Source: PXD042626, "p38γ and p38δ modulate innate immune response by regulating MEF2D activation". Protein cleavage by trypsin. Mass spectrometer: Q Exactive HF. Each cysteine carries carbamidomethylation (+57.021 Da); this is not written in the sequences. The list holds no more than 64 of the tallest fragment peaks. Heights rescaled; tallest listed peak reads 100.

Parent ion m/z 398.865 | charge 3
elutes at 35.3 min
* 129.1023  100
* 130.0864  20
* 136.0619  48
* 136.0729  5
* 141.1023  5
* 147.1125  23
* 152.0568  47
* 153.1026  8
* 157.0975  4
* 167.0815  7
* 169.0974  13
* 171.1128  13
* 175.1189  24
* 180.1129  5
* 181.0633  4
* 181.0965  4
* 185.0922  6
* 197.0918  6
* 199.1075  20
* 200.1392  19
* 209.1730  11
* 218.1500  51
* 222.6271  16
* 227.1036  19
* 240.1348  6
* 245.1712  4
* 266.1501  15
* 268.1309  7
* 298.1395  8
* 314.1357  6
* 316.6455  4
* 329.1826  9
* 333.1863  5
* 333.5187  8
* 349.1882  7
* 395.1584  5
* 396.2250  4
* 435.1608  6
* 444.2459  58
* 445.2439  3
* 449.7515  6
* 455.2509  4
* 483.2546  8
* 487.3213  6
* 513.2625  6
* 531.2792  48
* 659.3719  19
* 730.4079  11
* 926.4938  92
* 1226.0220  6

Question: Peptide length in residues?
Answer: The peptide is 11 residues long.

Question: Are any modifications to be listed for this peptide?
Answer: Yep: phosphorylation on S3.

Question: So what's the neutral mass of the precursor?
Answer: Taking the proton mass 1.00728 off the m/z and then multiplying by 3 gives 1193.573 Da.

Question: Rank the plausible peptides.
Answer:
1. TPS[+79.9663]VAKSPEAK	confident

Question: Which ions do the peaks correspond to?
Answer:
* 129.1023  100 y1-H2O+
* 130.0864  20 y1-NH3+
* 136.0619  48 unassigned
* 136.0729  5 unassigned
* 141.1023  5 unassigned
* 147.1125  23 y1+
* 152.0568  47 unassigned
* 153.1026  8 unassigned
* 157.0975  4 unassigned
* 167.0815  7 unassigned
* 169.0974  13 unassigned
* 171.1128  13 a2+
* 175.1189  24 unassigned
* 180.1129  5 unassigned
* 181.0633  4 unassigned
* 181.0965  4 b2-H2O+
* 185.0922  6 unassigned
* 197.0918  6 unassigned
* 199.1075  20 b2+
* 200.1392  19 y2-H2O+
* 209.1730  11 unassigned
* 218.1500  51 y2+
* 222.6271  16 y4++
* 227.1036  19 unassigned
* 240.1348  6 unassigned
* 245.1712  4 unassigned
* 266.1501  15 unassigned
* 268.1309  7 b3-H3PO4+
* 298.1395  8 int(PEA)
* 314.1357  6 int(SPE)
* 316.6455  4 unassigned
* 329.1826  9 y3-H2O+
* 333.1863  5 unassigned
* 333.5187  8 unassigned
* 349.1882  7 unassigned
* 395.1584  5 unassigned
* 396.2250  4 unassigned
* 435.1608  6 int(PS[+79.9663]VA)
* 444.2459  58 y4+
* 445.2439  3 unassigned
* 449.7515  6 y9-H3PO4++
* 455.2509  4 unassigned
* 483.2546  8 unassigned
* 487.3213  6 unassigned
* 513.2625  6 y5-H2O+
* 531.2792  48 y5+
* 659.3719  19 y6+
* 730.4079  11 y7+
* 926.4938  92 unassigned
* 1226.0220  6 unassigned

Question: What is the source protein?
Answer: Ena/VASP-like protein (Evl, P70429), residues 341 to 351.

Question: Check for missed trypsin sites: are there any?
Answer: The count is 1, after K6.